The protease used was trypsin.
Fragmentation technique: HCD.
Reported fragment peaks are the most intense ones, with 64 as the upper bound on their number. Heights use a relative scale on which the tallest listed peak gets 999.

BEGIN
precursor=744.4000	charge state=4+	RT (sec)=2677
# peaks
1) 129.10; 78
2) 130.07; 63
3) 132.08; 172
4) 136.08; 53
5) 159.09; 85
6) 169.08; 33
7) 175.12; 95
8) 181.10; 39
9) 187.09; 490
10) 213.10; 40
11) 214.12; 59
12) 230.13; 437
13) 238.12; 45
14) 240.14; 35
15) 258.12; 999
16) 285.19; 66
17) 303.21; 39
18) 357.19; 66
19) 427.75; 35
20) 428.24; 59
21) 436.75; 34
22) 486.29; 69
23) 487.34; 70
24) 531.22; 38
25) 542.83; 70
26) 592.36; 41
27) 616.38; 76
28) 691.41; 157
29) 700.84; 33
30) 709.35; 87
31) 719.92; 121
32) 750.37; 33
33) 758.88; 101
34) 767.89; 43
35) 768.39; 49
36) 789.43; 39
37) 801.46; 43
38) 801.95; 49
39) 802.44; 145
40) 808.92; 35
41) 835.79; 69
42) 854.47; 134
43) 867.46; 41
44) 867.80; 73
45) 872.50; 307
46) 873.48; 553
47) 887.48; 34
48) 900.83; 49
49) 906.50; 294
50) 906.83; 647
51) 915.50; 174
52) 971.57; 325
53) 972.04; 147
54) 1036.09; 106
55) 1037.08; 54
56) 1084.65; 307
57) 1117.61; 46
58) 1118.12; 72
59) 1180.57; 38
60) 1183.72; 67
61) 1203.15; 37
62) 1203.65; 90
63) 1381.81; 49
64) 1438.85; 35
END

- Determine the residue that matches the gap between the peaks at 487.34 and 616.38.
  Difference 129.04, in line with glutamate (E) (residue mass 129.04).

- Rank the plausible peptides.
  AWVGGVGNYKLGGNYGPTVLVQQEALKR (very likely, 90%)

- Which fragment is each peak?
  258.12 b(2) | 906.83 y(26)^3 M+1 | 873.48 y(25)^3 | 230.13 a(2) | 971.57 y(8) | 1084.65 y(9) | 872.50 y(7) | 906.50 y(26)^3 | 915.50 y(17)^2 | 691.41 y(12)^2 | 972.04 y(18)^2 | 802.44 y(22)^3 | 854.47 y(24)^3 | 719.92 y(13)^2 | 1036.09 y(19)^2 | 175.12 y(1) | 1203.65 y(22)^2 M+1 | 159.09 W immonium | 616.38 y(5) | 1118.12 y(20)^2 M+1 | 487.34 y(4) | 542.83 y(9)^2 | 486.29 y(8)^2 | 1183.72 y(10) | 357.19 b(3) | 214.12 internal-VGG | 428.24 y(7)-17^2 | 136.08 Y immonium | 1381.81 y(12) | 801.95 y(14)^2 M+1 | 1117.61 y(20)^2 | 801.46 y(14)^2 | 592.36 y(10)^2 | 303.21 y(2) | 1203.15 y(22)^2 | 427.75 y(7)-18^2 | 1438.85 y(13) | 436.75 y(7)^2

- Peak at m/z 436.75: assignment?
  The ion y(7)^2 accounts for m/z 436.75: the last 7 residues (QQEALKR), charge 2+.

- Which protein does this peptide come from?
  Branched-chain-amino-acid aminotransferase, mitochondrial (BCAT2, O15382), residues 220 to 247.

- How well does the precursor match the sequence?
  -3.9 ppm, based on a calculated m/z of 744.4029.

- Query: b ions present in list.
  b2 and b3.